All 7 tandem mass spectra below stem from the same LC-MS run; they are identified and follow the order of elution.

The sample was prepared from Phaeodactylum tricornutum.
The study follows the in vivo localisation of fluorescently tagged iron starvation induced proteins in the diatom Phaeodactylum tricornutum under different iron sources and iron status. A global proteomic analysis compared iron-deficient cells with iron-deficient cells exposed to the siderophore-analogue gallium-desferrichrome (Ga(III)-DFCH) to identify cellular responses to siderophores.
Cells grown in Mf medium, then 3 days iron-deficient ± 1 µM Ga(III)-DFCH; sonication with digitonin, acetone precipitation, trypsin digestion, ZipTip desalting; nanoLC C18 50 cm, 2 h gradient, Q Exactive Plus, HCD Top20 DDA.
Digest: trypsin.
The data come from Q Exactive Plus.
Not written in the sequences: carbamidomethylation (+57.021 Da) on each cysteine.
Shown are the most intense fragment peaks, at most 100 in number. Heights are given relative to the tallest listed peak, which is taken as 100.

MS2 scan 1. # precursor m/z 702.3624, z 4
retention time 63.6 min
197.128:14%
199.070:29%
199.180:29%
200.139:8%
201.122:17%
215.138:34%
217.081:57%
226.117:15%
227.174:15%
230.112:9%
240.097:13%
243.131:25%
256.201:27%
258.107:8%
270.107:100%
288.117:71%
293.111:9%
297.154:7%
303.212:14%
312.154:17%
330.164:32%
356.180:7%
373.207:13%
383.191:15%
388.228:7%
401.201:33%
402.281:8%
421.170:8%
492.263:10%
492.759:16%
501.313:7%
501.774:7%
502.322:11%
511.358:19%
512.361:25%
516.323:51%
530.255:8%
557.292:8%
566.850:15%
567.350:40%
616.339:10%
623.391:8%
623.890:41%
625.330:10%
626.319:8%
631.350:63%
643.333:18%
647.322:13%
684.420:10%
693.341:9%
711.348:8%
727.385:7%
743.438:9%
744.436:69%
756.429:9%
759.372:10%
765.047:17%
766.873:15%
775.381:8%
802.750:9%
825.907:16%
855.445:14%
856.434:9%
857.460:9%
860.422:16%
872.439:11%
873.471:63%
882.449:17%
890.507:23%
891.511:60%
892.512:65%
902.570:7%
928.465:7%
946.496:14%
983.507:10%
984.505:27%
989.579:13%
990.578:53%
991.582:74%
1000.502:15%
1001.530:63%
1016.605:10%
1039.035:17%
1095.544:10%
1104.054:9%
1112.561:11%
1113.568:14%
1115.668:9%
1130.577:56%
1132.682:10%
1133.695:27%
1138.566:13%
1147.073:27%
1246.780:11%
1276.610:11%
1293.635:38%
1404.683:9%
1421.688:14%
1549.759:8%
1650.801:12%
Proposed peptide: ASELLSEANKLTQQYEQELDNVRK (prob. 0.99)
Elemental formula: C119H196N34O44
Cleavages seen: 18 of 23
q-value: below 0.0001
From protein: ATP synthase subunit b', chloroplastic (atpF2, A0T0E8)
Marked peaks:
| m/z | ion |
|---|---|
| 197.13 | int LT-H2O |
| 199.07 | int SE-H2O |
| 199.18 | int LL-CO |
| 201.12 | int LS |
| 215.14 | int LT |
| 217.08 | int SE |
| 227.17 | int LL |
| 230.11 | int TQ |
| 240.10 | int EQ-H2O |
| 243.13 | int EL |
| 258.11 | int EQ |
| 270.11 | b3-H2O |
| 288.12 | b3 |
| 293.11 | int YE |
| 303.21 | y2 |
| 312.15 | int SEL-H2O |
| 330.16 | int SEL |
| 373.21 | a4 |
| 383.19 | b4-H2O |
| 401.20 | b4 |
| 402.28 | y3 |
| 421.17 | int QYE |
| 492.26 | y8-H2O²⁺ |
| 492.76 | y8-NH3²⁺ |
| 516.32 | y4 |
| 631.35 | y5 |
| 647.32 | y10²⁺ |
| 711.35 | y11²⁺ |
| 744.44 | y6 |
| 765.05 | y19³⁺ |
| 766.87 | y12-NH3²⁺ |
| 775.38 | y12²⁺ |
| 802.75 | y20³⁺ |
| 825.91 | y13²⁺ |
| 873.47 | y7 |
| 882.45 | y14²⁺ |
| 946.50 | y15²⁺ |
| 984.51 | y8-NH3 |
| 1001.53 | y8 |
| 1039.04 | y17²⁺ |
| 1112.56 | y9-H2O |
| 1113.57 | y9-H2O+i |
| 1130.58 | y9 |
| 1138.57 | y19-NH3²⁺ |
| 1147.07 | y19²⁺ |
| 1276.61 | y10-NH3 |
| 1293.64 | y10 |
| 1404.68 | y11-NH3 |
| 1421.69 | y11 |
| 1549.76 | y12 |
| 1650.80 | y13 |

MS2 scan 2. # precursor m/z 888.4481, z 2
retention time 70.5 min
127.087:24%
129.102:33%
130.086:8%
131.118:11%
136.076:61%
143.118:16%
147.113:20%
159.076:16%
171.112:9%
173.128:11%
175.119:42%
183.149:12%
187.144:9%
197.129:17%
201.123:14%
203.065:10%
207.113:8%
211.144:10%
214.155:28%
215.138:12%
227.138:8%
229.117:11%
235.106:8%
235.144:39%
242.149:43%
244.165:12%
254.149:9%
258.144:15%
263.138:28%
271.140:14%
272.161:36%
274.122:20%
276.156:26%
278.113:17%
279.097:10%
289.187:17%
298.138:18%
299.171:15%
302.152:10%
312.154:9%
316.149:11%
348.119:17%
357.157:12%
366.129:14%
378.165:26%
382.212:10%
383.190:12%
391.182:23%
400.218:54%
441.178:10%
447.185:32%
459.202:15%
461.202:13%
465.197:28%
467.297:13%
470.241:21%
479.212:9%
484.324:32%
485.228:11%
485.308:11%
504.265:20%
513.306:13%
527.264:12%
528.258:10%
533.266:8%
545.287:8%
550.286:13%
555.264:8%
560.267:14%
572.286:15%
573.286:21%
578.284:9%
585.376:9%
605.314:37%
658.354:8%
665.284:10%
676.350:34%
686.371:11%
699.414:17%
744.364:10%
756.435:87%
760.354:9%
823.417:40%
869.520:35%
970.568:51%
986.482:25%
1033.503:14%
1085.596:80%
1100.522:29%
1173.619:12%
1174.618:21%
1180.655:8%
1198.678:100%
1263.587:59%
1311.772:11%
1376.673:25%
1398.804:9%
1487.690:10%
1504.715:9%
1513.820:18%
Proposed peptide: TGIQIYNYFATLDEK (prob. 0.99)
Elemental formula: C82H122N18O26
Cleavages seen: 12 of 14
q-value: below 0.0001
From protein: Uncharacterized protein (PTTT1_LOCUS1265, A0A8J9X013)
Marked peaks:
| m/z | ion |
|---|---|
| 129.10 | y1-H2O |
| 130.09 | y1-NH3 |
| 136.08 | imm Y |
| 147.11 | y1 |
| 159.08 | b2 |
| 244.17 | a3 |
| 254.15 | b3-H2O |
| 258.14 | y2-H2O |
| 272.16 | b3 |
| 276.16 | y2 |
| 299.17 | int GIQ |
| 382.21 | b4-H2O |
| 383.19 | b4-NH3 |
| 391.18 | y3 |
| 400.22 | b4 |
| 441.18 | int YNY |
| 485.23 | y8-NH3²⁺ |
| 485.31 | a5 |
| 504.27 | y4 |
| 513.31 | b5 |
| 605.31 | y5 |
| 658.35 | b6-H2O |
| 676.35 | y6 |
| 823.42 | y7 |
| 986.48 | y8 |
| 1263.59 | y10 |
| 1376.67 | y11 |
| 1487.69 | y12-NH3 |

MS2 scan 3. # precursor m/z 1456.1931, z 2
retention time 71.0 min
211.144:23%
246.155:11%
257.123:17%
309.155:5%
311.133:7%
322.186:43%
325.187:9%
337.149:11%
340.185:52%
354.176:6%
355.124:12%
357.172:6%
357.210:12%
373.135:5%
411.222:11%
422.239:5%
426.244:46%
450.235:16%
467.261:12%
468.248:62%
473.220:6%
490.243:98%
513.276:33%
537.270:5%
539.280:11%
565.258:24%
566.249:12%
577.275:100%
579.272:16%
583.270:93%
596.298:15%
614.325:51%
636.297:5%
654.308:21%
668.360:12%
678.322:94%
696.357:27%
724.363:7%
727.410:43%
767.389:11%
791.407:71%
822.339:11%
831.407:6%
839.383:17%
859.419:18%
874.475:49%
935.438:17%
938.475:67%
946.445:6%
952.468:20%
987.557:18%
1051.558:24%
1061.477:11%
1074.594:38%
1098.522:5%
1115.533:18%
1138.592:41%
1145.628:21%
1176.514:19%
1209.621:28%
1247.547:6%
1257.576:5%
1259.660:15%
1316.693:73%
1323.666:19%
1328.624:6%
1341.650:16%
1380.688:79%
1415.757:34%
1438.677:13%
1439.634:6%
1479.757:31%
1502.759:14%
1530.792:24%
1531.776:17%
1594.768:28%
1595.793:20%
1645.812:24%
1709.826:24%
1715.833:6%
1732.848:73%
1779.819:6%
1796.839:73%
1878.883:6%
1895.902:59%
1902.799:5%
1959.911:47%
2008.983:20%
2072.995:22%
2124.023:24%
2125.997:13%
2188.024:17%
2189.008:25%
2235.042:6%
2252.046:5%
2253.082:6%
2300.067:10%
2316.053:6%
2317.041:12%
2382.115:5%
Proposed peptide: ANAPLEQDLYSDDVGNASLFLTSPM[Oxidation]AR (prob. 0.99)
Elemental formula: C125H195N33O45S
Cleavages seen: 22 of 26
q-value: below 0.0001
From protein: Enoyl-[acyl-carrier-protein] reductase (NADH) (PTTT1_LOCUS28402, A0A8J9S8F9)
Marked peaks:
| m/z | ion |
|---|---|
| 211.14 | int PL |
| 246.16 | y2 |
| 257.12 | b3 |
| 337.15 | b4-NH3 |
| 340.19 | int PLE |
| 354.18 | b4 |
| 355.12 | int EQD-H2O |
| 373.14 | int EQD |
| 411.22 | int APLE |
| 426.24 | y4-CH4SO |
| 450.24 | b5-NH3 |
| 467.26 | b5 |
| 473.22 | y4-NH3 |
| 490.24 | y4 |
| 513.28 | y5-CH4SO |
| 577.28 | y5 |
| 579.27 | b6-NH3 |
| 583.27 | int PLEQD |
| 596.30 | b6 |
| 614.33 | y6-CH4SO |
| 678.32 | y6 |
| 696.36 | int PLEQDL |
| 724.36 | b7 |
| 727.41 | y7-CH4SO |
| 791.41 | y7 |
| 839.38 | b8 |
| 874.48 | y8-CH4SO |
| 935.44 | b9-NH3 |
| 938.48 | y8 |
| 952.47 | b9 |
| 987.56 | y9-CH4SO |
| 1051.56 | y9 |
| 1074.59 | y10-CH4SO |
| 1098.52 | b10-NH3 |
| 1115.53 | b10 |
| 1138.59 | y10 |
| 1145.63 | y11-CH4SO |
| 1209.62 | y11 |
| 1316.69 | y13-CH4SO |
| 1323.67 | y12 |
| 1380.69 | y13 |
| 1415.76 | y14-CH4SO |
| 1479.76 | y14 |
| 1530.79 | y15-CH4SO |
| 1594.77 | y15 |
| 1645.81 | y16-CH4SO |
| 1709.83 | y16 |
| 1732.85 | y17-CH4SO |
| 1779.82 | y17-NH3 |
| 1796.84 | y17 |
| 1895.90 | y18-CH4SO |
| 1959.91 | y18 |
| 2008.98 | y19-CH4SO |
| 2073.00 | y19 |
| 2124.02 | y20-CH4SO |
| 2188.02 | y20 |
| 2316.05 | y21 |
| 2317.04 | y21+i |

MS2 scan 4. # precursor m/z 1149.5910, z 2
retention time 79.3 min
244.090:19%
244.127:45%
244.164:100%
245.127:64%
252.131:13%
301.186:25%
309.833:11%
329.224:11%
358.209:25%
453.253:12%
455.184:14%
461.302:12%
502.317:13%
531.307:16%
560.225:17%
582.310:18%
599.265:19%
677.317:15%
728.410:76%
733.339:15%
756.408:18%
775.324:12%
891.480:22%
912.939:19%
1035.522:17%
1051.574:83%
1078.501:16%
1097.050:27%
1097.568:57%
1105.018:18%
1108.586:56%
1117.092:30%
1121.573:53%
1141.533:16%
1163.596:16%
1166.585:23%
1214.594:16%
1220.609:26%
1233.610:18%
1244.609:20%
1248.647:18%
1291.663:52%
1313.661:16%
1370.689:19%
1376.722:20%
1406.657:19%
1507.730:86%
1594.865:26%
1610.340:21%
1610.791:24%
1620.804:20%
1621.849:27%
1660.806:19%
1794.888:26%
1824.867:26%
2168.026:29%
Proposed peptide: SGVIFSSISEAVTEYPELIEK (prob. 0.90)
Elemental formula: C104H164N22O36
Cleavages seen: 10 of 20
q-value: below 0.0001
From protein: Iron-sulfur cluster formation ABC transporter (sufB, A0A6B9XTB6)
Marked peaks:
| m/z | ion |
|---|---|
| 244.13 | b3 |
| 502.32 | y4 |
| 582.31 | int PELIE |
| 728.41 | y6 |
| 891.48 | y7 |
| 1097.05 | y20-H2O²⁺ |
| 1097.57 | y20-NH3²⁺ |
| 1121.57 | y9 |
| 1220.61 | y10 |
| 1291.66 | y11 |
| 1507.73 | y13 |
| 1620.80 | y14 |
| 1794.89 | y16 |

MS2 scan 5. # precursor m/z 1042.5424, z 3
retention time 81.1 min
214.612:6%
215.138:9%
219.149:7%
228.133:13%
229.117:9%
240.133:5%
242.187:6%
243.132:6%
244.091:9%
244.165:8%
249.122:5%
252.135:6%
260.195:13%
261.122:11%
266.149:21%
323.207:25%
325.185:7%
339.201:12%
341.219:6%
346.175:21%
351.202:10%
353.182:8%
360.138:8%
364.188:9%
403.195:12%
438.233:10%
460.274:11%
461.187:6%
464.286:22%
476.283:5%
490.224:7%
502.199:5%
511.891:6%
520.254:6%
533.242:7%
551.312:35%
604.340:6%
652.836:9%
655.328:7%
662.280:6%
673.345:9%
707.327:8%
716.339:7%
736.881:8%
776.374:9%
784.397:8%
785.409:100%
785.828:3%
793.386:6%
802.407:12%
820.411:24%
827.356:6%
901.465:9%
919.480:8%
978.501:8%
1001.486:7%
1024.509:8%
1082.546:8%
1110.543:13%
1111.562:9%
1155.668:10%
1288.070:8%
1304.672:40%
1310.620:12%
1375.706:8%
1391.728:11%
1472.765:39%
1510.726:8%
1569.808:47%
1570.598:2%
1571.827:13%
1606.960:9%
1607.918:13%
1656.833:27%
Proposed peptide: VFTTEELVSPGPVISPPAPYLENLDAEIK (prob. 0.90)
Elemental formula: C144H225N31O46
Cleavages seen: 10 of 28
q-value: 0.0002
From protein: 3-isopropylmalate dehydratase (PTTT1_LOCUS3400, A0A8J9RZE3)
Marked peaks:
| m/z | ion |
|---|---|
| 215.14 | int EL-CO |
| 219.15 | a2 |
| 228.13 | int NL |
| 229.12 | int LD |
| 242.19 | y2-H2O |
| 243.13 | int EL |
| 244.09 | int EN |
| 249.12 | int FT |
| 252.14 | int PGP |
| 260.20 | y2 |
| 261.12 | int PY |
| 266.15 | int PPA |
| 351.20 | int PGPV |
| 353.18 | int SPPA |
| 360.14 | int TEE |
| 460.27 | y4 |
| 461.19 | int TTEE |
| 464.29 | int PGPVI |
| 652.84 | y11²⁺ |
| 707.33 | b6 |
| 736.88 | y13²⁺ |
| 785.41 | y14²⁺ |
| 802.41 | b7-H2O |
| 820.41 | b7 |
| 901.47 | b8-H2O |
| 919.48 | b8 |
| 1304.67 | y11 |
| 1375.71 | y12 |
| 1472.77 | y13 |
| 1569.81 | y14 |
| 1656.83 | y15 |

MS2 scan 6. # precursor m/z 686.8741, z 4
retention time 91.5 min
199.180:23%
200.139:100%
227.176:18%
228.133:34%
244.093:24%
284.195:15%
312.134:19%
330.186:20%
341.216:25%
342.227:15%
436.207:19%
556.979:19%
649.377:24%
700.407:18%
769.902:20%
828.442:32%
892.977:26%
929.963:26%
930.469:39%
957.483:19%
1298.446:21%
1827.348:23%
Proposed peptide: NLILTYIEETQEEILRPLTQAEK (prob. 0.90)
Elemental formula: C122H202N30O41
Cleavages seen: 6 of 22
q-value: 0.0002
From protein: ATP-dependent clp protease ATP-binding subunit (clpC, A0A6B9XNB8)
Marked peaks:
| m/z | ion |
|---|---|
| 199.18 | int LI-CO |
| 200.14 | a2 |
| 227.18 | int LI |
| 228.13 | b2 |
| 341.22 | b3 |
| 649.38 | y11²⁺ |
| 700.41 | b6-H2O |
| 828.44 | y14²⁺ |
| 892.98 | y15²⁺ |
| 957.48 | y16²⁺ |

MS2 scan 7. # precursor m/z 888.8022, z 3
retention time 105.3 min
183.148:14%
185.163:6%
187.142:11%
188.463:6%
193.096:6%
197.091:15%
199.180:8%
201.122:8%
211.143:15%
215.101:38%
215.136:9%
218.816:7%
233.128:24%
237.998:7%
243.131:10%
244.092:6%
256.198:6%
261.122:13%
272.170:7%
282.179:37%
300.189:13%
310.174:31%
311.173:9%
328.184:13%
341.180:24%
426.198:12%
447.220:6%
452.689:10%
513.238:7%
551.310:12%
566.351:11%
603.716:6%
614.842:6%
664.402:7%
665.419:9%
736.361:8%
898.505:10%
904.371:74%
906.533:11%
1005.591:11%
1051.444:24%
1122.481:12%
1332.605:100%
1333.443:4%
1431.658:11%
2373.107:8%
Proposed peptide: [Acetyl]-ATIPTAAPLLLEVPLAFPGSCACPR (prob. 0.90)
Elemental formula: C120H194N30O34S2
Cleavages seen: 7 of 24
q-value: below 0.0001
From protein: Nuclear pore complex protein Nup160 (PHATRDRAFT_49307, B7GA60)
Marked peaks:
| m/z | ion |
|---|---|
| 183.15 | int IP-CO |
| 187.14 | int TI-CO |
| 197.09 | b2-H2O |
| 211.14 | int IP |
| 215.10 | b2 |
| 215.14 | int TI |
| 243.13 | int LE |
| 272.17 | y2 |
| 282.18 | int APL |
| 300.19 | a3 |
| 310.17 | b3-H2O |
| 328.18 | b3 |
| 341.18 | int PTAA |
| 452.69 | y8²⁺ |
| 566.35 | int PLLLE |
| 665.42 | int PLLLEV |
| 904.37 | y8 |
| 1051.44 | y9 |
| 1122.48 | y10 |
| 1332.61 | y12 |